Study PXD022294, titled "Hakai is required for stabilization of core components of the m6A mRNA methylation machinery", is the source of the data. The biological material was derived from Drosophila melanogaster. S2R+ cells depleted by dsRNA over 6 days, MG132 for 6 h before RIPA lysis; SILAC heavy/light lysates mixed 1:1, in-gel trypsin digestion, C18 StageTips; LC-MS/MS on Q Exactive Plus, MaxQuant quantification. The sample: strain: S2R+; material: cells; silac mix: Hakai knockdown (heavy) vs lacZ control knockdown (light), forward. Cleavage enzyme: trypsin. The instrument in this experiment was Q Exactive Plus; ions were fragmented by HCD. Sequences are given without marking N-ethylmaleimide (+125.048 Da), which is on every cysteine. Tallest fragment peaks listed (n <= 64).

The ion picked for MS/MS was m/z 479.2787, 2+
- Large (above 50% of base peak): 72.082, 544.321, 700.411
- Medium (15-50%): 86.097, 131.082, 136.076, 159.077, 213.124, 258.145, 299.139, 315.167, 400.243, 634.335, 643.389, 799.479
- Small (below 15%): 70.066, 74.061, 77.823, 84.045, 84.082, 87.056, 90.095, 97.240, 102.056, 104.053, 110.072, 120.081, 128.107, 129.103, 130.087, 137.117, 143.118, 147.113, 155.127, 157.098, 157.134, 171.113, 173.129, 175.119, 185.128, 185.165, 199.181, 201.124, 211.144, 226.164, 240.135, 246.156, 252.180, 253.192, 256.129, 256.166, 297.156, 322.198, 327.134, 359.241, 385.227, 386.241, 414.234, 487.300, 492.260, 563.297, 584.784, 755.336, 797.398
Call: SAVGVGQLAR [0.99]
Mods: none | Chemical formula: C40H72N14O13 | Calculated mass: 956.5403 Da | Share of listed intensity explained: 68% | Cleavages seen: 8 of 9 | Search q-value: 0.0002 | Source protein: Ligatin (eIF2D, Q9GU72) | Residues: 143-152 | Precursor neutral mass: 956.543 Da
Fragment assignments: 72.082 = immonium V | 700.411 = y7 | 544.321 = y5 | 159.077 = b2 | 86.097 = immonium L/I | 131.082 = a2 | 315.167 = b4 | 799.479 = y8 | 258.145 = b3 | 400.243 = y8++ | 643.389 = y6 | 175.119 = y1 | 129.103 = internal-VG-CO | 157.098 = internal-VG | 297.156 = b4-H2O | 185.128 = internal-LA | 487.300 = y4 | 246.156 = y2 | 359.241 = y3 | 386.241 = a5 | 322.198 = y6++ | 157.134 = internal-LA-CO | 143.118 = internal-AV-CO | 171.113 = internal-AV | 256.166 = internal-VGV | 414.234 = b5 | 84.045 = immonium Q-NH3 | 240.135 = b3-H2O